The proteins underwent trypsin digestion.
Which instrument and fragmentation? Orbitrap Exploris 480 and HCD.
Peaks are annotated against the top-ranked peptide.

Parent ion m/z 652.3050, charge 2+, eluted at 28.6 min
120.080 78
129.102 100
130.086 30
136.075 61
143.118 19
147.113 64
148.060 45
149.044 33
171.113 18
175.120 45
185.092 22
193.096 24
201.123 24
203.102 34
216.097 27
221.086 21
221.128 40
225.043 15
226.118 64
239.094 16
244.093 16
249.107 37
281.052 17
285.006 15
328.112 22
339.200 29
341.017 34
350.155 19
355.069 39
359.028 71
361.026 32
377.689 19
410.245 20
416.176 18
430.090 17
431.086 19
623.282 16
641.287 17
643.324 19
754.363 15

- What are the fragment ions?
  - y1 +E, 148.060
- y2 +T, 249.107
- y3 +T, 350.155
- b2 +QS, 216.097
- b4 +EA, 416.176
- b6 +PQ, 641.287
- b7 +L, 754.363
- b3-NH3, 328.112
- b6-H2O, 623.282

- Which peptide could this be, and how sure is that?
  QSEAPQLAETTE
Certainty: confident, 99%

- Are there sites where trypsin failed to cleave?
  Count: 0.

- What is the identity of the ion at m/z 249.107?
  What appears at m/z 249.107 is y2, namely the last 2 residues (TE), charge 1+.

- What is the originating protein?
  (thale cress) hypothetical protein (AT9943_LOCUS22086, A0A5S9YDZ0), residues 61 to 72; the same sequence is also encoded elsewhere (other genes: 1).